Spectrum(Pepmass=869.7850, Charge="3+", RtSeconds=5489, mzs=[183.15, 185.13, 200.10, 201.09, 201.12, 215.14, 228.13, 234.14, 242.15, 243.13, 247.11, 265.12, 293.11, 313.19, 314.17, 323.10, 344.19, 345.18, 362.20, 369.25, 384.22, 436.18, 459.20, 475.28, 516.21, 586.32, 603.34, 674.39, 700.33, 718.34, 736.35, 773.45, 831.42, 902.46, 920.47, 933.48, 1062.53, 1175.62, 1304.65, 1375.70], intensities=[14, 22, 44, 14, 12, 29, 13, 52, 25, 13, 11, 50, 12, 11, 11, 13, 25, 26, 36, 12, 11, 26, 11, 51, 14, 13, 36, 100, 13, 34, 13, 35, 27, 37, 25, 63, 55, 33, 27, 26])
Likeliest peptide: EYTGTLALALAQAELEC[Carbamidomethyl]VAQLQSK (99%)
Modified residues: carbamidomethylation on C17 | Backbone bonds with an ion: 14 of 23 | Protein: Protein kinase domain-containing protein (PTTT1_LOCUS3039, A0A8J9WYT5) | Species: Phaeodactylum tricornutum | Order taken from the database: E1-Y2, T3-A7, L8-A9, L10-Q12, S23-K24
Annotation: {"185.13": "int(LA)", "200.10": "int(AQ)", "201.09": "int(AE)", "215.14": "int(TL)", "234.14": "y2+", "242.15": "int(QL)", "243.13": "int(EL)", "265.12": "a2+", "293.11": "b2+", "313.19": "int(LAQ)", "314.17": "int(AEL)", "344.19": "y3-H2O+", "345.18": "y3-NH3+", "362.20": "y3+", "369.25": "int(LALA)", "384.22": "int(ALAQ)", "459.20": "int(C[Carbamidomethyl]VAQ)", "475.28": "y4+", "586.32": "y5-NH3+", "603.34": "y5+", "674.39": "y6+", "718.34": "b7-H2O+", "736.35": "b7+", "773.45": "y7+", "831.42": "b8-H2O+", "902.46": "b9-H2O+", "920.47": "b9+", "933.48": "y8+", "1062.53": "y9+", "1175.62": "y10+", "1304.65": "y11+", "1375.70": "y12+"}

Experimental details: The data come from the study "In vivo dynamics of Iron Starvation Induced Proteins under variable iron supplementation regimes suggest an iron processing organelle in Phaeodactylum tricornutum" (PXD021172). The sample was obtained from Phaeodactylum tricornutum. Recorded for this sample: material: cells. The proteins had been digested by trypsin. The data come from Q Exactive Plus.